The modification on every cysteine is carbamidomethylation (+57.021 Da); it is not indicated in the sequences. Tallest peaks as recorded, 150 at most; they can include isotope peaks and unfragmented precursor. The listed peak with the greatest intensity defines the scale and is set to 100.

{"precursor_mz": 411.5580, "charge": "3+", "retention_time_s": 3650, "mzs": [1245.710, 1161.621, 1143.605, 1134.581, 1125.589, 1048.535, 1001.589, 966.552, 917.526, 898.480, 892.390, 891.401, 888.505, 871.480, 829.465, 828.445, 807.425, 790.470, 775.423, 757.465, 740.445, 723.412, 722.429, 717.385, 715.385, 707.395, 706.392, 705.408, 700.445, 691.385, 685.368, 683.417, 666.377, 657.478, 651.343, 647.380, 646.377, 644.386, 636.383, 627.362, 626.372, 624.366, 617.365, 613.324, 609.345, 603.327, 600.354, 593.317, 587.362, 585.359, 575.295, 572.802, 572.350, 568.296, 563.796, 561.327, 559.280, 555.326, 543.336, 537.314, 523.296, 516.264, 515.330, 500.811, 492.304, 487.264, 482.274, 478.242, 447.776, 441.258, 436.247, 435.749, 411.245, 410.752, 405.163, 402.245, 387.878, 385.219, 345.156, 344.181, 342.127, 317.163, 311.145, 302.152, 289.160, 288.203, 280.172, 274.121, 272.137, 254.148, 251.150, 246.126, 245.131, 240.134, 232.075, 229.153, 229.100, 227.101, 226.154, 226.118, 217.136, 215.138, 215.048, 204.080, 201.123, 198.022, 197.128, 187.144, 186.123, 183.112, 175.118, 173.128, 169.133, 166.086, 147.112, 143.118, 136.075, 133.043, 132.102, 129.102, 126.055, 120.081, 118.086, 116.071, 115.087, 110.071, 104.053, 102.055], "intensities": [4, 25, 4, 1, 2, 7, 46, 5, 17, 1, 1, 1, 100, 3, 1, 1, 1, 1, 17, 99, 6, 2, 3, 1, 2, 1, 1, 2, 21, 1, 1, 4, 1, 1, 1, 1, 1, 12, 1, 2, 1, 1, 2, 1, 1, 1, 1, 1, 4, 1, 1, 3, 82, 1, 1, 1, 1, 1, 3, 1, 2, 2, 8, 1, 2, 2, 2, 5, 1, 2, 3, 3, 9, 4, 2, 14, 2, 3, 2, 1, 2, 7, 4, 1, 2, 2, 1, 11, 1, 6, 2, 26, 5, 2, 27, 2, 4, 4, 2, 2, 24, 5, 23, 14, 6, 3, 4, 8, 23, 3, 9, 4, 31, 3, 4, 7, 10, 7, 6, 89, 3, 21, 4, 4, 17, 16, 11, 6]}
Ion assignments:
y1 +L	132.10
y2 +R	288.20
y3 +N	402.25
y4 +L	515.33
y5 +G	572.35
y6 +K	700.45
y7 +G	757.47
y8 +M	888.51
y9 +L	1001.59
y10 +C	1161.62
y10 3+	387.88
b2 +AC	232.08
b3 +L	345.16
y3-NH3	385.22
y5-NH3	555.33
y6-NH3	683.42
y7-NH3	740.45
y8-NH3	871.48
y8-NH3 2+	436.25
y10-NH3 2+	572.80
a2	204.08
a3	317.16
int GK	186.12
int LM-CO	217.14
int LM	245.13
int CL-CO	246.13
int CL	274.12
int LMG	302.15
int CLM	405.16
int GLNR	441.26
imm. M	104.05
imm. C(cam)	133.04
Proposed sequence: ACLMGKGLNRL (near certain, 99%)
Mods: only the fixed ones | Monoisotopic mass: 1231.6529 Da | Matched intensity: 56% | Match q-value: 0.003

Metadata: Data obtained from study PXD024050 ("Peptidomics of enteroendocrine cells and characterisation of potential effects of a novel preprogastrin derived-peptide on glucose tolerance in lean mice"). The material is from Mus musculus. No protease digestion was performed before the peptides were measured. Acquisition was done on Q Exactive.